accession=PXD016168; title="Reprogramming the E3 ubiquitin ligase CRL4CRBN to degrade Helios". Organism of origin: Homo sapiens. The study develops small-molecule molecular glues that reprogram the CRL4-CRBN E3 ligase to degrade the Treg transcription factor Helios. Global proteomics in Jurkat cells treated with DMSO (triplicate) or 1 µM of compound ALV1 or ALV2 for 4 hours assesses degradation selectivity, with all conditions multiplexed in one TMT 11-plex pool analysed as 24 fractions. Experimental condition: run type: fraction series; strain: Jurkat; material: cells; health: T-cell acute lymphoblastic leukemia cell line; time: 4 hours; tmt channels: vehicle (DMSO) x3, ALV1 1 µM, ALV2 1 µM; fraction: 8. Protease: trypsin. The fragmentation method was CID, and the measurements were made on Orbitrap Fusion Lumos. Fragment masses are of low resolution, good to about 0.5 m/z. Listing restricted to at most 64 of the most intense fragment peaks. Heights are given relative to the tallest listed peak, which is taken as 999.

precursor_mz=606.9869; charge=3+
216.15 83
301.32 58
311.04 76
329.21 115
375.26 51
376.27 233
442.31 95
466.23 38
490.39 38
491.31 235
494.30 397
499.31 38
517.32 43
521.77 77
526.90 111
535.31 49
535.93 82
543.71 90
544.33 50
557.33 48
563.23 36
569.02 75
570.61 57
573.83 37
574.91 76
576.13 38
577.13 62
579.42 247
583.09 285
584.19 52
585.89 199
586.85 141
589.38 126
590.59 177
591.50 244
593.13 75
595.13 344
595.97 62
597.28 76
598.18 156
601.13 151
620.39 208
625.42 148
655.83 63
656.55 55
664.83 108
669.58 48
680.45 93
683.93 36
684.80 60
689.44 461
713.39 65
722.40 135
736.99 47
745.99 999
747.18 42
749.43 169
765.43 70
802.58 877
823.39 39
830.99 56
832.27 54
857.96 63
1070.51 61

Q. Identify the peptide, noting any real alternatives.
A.
1. NTLIQYHSIEEDK(tmt), very strong

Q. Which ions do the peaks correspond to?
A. 376.27 is y_1+ +K(tmt), 491.31 is y_2+ +D, 620.39 is y_3+ +E, 749.43 is y_4+ +E, 375.26 is y_4++, 543.71 is y_7++ +HSI, 625.42 is y_8++ +Y, 689.44 is y_9++ +Q, 745.99 is y_10++ +I, 802.58 is y_11++ +L, 216.15 is b_2+ +NT, 329.21 is b_3+ +L, 442.31 is b_4+ +I, 1070.51 is b_9+, 535.93 is b_9++, 664.83 is b_11++ +EE, 722.40 is b_12++ +D, 680.45 is y_9-H2O++, 526.90 is b_9-H2O++, 591.50 is b_10-H2O++, 713.39 is b_12-H2O++, 601.13 is precursor-H2O+++

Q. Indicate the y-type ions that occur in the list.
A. y1, y2, y3, y4, y7, y8, y9, y10 and y11.

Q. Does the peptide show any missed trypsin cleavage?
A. No missed cleavages.